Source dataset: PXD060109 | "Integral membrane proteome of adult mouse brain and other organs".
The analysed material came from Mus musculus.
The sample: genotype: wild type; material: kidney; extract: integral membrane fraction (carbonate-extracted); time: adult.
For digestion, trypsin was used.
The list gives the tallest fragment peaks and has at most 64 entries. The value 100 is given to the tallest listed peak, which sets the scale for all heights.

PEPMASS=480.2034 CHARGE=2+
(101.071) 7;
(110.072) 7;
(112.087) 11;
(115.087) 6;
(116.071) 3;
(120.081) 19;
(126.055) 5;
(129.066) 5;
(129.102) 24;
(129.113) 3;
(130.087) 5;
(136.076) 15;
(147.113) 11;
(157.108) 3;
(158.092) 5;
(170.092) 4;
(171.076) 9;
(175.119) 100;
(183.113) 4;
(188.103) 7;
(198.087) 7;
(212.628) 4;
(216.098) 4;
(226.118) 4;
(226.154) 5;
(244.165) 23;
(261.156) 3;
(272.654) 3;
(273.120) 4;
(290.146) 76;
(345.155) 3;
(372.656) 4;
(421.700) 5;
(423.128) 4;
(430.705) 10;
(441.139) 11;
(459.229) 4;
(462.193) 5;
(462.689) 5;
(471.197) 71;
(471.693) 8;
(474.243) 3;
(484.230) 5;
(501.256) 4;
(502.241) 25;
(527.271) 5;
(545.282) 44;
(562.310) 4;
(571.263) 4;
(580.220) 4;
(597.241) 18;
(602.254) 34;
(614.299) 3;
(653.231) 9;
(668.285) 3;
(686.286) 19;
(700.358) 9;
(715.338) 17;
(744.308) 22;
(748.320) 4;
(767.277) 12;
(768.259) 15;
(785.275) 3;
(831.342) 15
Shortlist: {"QSFRC[Trioxidation]DR": 0.90}
Modified residues: trioxidation on C5
Molecular formula: C36H58N14O15S
Bonds covered: 6 of 6
From protein: Low-density lipoprotein receptor-related protein 2 (Lrp2, A2ARV4)
Residues: 3010-3016
Organism: Mus musculus
Observed mass: 958.392 Da
Order not shown by the fragments: none
Fragment assignments: 175.119 [y_1], 290.146 [y_2], 441.139 [y_3], 597.241 [y_4], 744.308 [y_5], 372.656 [y_5(2+)], 831.342 [y_6], 216.098 [b_2], 157.108 [y_1-H2O], 158.092 [y_1-NH3], 273.120 [y_2-NH3], 423.128 [y_3-H2O], 198.087 [b_2-H2O], 345.155 [b_3-H2O], 501.256 [b_4-H2O], 502.241 [b_4-NH3], 653.231 [b_5-NH3], 767.277 [b_6-H2O], 768.259 [b_6-NH3], 101.071 [a_1], 188.103 [a_2], 471.197 [p-H2O(2+)], 471.693 [p-NH3(2+)], 112.087 [imm(R-NH3)], 120.081 [imm(F)], 129.113 [imm(R)]